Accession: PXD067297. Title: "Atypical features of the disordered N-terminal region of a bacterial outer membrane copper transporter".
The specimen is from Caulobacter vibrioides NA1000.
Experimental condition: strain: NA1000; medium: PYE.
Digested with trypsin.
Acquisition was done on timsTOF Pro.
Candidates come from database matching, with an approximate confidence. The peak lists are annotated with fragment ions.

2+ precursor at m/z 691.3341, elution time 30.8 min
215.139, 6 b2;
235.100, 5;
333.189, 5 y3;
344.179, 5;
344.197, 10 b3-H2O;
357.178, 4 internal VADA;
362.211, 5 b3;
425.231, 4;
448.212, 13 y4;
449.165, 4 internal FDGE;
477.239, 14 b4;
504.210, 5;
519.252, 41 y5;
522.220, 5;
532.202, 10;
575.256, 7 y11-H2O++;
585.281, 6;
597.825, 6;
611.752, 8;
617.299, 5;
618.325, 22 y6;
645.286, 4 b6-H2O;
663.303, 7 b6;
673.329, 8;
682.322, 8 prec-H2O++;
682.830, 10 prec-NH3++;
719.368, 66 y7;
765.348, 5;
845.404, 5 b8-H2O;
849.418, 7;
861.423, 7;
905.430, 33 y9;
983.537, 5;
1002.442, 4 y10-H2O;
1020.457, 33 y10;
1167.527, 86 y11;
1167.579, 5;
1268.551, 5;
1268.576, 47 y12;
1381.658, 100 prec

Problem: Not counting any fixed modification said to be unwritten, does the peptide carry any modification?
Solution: No, there is none to report.

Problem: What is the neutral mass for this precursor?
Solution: Taking the proton mass 1.00728 off the m/z and then multiplying by 2 gives 1380.654 Da.

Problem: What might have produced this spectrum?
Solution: LTFDGETVADASR 0.99

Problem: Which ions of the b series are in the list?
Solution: b2, b3, b4 and b6.